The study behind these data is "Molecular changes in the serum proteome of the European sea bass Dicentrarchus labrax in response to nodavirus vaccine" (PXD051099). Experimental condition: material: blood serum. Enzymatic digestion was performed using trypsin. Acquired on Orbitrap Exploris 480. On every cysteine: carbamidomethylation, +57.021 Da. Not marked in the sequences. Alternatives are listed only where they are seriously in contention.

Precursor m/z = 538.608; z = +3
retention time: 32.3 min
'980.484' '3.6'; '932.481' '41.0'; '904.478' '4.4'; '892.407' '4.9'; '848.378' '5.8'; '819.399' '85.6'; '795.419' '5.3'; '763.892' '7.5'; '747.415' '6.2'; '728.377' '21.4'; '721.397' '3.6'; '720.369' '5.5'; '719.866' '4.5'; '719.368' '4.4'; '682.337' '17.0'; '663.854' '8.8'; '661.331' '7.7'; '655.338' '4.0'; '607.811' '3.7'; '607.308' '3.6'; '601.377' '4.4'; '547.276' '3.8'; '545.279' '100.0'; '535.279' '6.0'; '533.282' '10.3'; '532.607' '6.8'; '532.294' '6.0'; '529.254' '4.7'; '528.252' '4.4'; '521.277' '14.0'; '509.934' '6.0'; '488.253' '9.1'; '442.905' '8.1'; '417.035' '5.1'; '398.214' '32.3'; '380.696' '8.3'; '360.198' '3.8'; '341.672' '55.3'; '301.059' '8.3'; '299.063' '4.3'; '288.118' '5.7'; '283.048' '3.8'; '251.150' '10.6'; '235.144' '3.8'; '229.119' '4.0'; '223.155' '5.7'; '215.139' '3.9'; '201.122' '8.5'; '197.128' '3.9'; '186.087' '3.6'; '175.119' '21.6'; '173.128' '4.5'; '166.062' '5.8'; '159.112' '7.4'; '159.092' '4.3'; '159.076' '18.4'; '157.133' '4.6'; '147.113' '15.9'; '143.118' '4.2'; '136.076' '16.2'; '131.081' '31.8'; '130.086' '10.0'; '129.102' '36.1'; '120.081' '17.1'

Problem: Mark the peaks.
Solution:
- immonium F, 120.081
- a2, 131.081
- b2, 159.076
- y1, 175.119
- GQ internal, 186.087
- DL-CO internal, 201.122
- LH-CO internal, 223.155
- DL internal, 229.119
- LH internal, 251.150
- b3, 288.118
- y6(2+), 341.672
- y3, 360.198
- y7(2+), 398.214
- y11(3+), 442.905
- y4, 488.253
- y5-NH3, 528.252
- prec-H2O(3+), 532.607
- b9(2+), 535.279
- y5, 545.279
- y10(2+), 607.308
- y10(2+) isotope, 607.811
- y11-NH3(2+), 655.338
- y11(2+), 663.854
- y6, 682.337
- y12-H2O(2+), 719.368
- y12-NH3(2+), 719.866
- y12-NH3(2+) isotope, 720.369
- y12(2+), 728.377
- y13(2+), 763.892
- y7, 795.419
- b7, 819.399
- b8, 932.481

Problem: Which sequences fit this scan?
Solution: SAELRFDLHGQNAR (99%)